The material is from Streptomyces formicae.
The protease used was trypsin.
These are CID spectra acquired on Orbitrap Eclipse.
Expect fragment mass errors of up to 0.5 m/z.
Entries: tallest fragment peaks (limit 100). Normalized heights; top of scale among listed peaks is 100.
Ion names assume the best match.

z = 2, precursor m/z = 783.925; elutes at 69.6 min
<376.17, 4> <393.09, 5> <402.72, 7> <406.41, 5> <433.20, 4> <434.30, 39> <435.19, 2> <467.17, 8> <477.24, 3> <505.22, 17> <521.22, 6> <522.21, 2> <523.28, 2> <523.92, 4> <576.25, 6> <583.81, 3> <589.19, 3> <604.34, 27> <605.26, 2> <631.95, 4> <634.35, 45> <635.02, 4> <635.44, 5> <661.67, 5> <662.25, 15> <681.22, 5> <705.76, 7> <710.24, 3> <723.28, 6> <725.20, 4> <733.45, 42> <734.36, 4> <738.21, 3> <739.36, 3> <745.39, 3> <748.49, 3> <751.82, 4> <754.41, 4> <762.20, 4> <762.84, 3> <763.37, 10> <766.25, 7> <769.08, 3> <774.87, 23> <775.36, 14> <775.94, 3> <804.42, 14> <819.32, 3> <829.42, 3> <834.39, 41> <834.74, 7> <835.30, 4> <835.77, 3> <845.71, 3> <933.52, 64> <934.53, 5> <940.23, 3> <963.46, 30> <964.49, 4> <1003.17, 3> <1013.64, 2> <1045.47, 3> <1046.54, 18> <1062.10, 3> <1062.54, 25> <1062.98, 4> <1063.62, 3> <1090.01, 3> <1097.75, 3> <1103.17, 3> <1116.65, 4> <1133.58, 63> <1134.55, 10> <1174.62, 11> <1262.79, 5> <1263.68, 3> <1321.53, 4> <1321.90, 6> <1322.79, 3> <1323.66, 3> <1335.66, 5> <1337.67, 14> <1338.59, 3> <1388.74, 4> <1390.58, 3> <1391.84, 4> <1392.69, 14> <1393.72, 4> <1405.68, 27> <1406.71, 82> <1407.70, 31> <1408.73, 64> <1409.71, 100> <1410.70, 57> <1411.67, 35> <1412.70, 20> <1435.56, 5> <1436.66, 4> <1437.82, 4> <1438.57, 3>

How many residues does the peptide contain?
11 amino acid residues.

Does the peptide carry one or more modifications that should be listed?
Modified: yes (a TMTpro tag on the N-terminus).

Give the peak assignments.
521.22 is y(4), 634.35 is y(5) +L, 763.37 is y(6) +E, 834.39 is y(7) +A, 963.46 is y(8) +E, 1062.54 is y(9) +V, 1133.58 is y(10) +A, 434.30 is b(1) +[+304.2071]-E, 505.22 is b(2) +A, 604.34 is b(3) +V, 733.45 is b(4) +E, 804.42 is b(5) +A, 933.52 is b(6) +E, 1046.54 is b(7) +L, 1174.62 is b(8) +Q, 1392.69 is b(10) +FA, 376.17 is y(3)-NH3, 745.39 is y(6)-H2O, 1045.47 is y(9)-NH3, 477.24 is a(2), 576.25 is a(3), 774.87 is parent-H2O²⁺, 435.19 is b(1) 13C, 522.21 is y(4) 13C, 605.26 is b(3) 13C, 734.36 is b(4) 13C, 934.53 is b(6) 13C, 964.49 is y(8) 13C, 1134.55 is y(10) 13C, 1393.72 is b(10) 13C

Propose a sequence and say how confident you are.
[+304.2071]-EAVEAELQFAR, almost certain, 99%

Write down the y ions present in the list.
y4, y5, y6, y7, y8, y9 and y10.

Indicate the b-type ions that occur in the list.
b1, b2, b3, b4, b5, b6, b7, b8 and b10.